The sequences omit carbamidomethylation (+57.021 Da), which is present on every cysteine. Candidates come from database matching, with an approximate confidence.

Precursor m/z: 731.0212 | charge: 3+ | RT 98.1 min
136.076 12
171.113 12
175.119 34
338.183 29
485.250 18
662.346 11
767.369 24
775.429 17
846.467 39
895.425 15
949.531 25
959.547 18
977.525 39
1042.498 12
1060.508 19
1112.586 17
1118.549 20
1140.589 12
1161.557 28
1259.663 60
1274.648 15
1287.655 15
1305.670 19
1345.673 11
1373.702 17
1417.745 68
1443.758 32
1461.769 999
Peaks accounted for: {"136.076": "imm. Y", "175.119": "y1", "338.183": "y2", "767.369": "y6", "895.425": "y7", "1042.498": "y8"}
Leading candidate: LSCFGPVISTSFQSINDYR
Posterior probability: 90%
Chemical formula: C97H147N25O31S
Error: +0.1 ppm
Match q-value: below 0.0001
Neutral mass: 2190.042 Da
Stretches of unproven order: L1-S11, S14-D17
Probable co-eluting peptide: EADWLALSSEIAR, 2+, precursor 730.87. Ions: y6 662.346, y7 775.429, y8 846.467, y9 959.547

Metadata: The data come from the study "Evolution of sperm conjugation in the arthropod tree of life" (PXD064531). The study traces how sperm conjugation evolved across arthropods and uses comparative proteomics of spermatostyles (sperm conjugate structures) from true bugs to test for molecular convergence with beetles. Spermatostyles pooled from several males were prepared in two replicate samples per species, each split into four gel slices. The sample: organism: Cuerna striata; material: spermatostyles (pooled from several males); extract: SDS-PAGE gel slice, in-gel tryptic digest; fraction: gel slice 2. Cleavage enzyme: trypsin. Mass spectrometer used: Orbitrap Fusion Lumos.